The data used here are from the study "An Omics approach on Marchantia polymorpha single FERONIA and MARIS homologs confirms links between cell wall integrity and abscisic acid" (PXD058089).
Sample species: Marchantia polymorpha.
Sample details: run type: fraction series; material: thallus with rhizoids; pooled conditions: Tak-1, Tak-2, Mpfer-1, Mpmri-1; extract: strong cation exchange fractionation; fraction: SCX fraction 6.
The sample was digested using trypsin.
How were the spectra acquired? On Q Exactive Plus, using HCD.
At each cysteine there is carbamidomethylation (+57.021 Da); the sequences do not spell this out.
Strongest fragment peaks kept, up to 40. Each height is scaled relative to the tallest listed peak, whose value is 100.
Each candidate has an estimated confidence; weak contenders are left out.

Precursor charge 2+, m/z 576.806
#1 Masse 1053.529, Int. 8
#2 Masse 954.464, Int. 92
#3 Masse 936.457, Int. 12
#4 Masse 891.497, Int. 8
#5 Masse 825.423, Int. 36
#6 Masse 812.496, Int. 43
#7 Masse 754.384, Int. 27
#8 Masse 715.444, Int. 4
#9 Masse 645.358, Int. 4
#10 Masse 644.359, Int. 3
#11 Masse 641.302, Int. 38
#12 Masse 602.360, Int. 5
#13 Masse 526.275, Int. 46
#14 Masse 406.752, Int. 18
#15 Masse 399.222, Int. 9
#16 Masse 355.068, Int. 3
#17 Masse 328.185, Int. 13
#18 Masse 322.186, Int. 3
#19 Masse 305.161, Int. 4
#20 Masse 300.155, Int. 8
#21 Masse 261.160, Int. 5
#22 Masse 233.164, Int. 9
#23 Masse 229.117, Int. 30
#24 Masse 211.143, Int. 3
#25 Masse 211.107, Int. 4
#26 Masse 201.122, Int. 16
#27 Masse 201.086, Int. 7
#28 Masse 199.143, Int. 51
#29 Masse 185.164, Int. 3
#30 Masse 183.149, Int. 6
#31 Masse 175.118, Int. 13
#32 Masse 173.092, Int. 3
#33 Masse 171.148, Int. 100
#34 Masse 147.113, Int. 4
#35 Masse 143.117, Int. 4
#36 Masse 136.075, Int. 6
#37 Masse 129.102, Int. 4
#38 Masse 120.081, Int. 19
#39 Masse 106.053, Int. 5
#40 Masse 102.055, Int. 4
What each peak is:
- 175.118: y1 +R
- 322.186: y2 +F
- 526.275: y4 +GF
- 641.302: y5 +D
- 754.384: y6 +I
- 825.423: y7 +A
- 954.464: y8 +E
- 1053.529: y9 +V
- 199.143: b2 +VV
- 328.185: b3 +E
- 399.222: b4 +A
- 305.161: y2-NH3
- 936.457: y8-H2O
- 171.148: a2
- 173.092: internal EA-CO
- 201.086: internal EA
- 201.122: internal VE-CO
- 211.107: internal VE-H2O
- 229.117: internal VE
- 300.155: internal VEA
- 102.055: Imm-E
- 120.081: Imm-F
Peptide: VVEAIDGFFR
Posterior probability: 0.99
Formula: C54H81N13O15
Monoisotopic mass: 1151.5975 Da
Cleavages seen: 8 of 9
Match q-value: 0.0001
Protein match: AB hydrolase-1 domain-containing protein (MARPO_0030s0015, A0A2R6X835)
Position in protein: 384-393
Order not fixed by the main ion series: G7-F8